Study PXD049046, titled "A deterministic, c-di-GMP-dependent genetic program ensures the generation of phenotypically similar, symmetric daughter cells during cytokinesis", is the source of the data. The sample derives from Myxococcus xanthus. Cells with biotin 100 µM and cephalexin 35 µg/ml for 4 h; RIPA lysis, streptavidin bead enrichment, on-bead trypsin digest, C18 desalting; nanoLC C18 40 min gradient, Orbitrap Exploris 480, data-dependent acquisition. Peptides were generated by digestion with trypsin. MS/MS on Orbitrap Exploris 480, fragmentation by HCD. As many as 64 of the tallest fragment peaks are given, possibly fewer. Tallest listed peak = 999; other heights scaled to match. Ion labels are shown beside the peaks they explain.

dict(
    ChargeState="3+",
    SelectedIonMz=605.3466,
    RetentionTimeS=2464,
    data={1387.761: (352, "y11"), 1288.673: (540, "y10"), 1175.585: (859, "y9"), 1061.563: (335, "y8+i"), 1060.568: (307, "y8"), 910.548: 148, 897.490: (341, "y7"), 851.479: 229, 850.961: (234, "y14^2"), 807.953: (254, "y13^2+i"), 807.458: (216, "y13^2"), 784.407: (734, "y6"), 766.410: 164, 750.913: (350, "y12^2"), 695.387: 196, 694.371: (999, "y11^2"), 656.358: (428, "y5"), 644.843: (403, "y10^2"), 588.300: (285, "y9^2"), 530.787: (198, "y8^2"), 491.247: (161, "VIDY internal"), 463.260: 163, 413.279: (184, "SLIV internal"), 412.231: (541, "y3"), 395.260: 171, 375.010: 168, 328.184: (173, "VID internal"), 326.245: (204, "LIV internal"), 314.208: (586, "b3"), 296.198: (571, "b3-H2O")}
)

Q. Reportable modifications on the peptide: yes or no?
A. No, there is none to report.

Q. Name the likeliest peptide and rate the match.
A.
  LSLIVIDYLQLMHQK, 0.99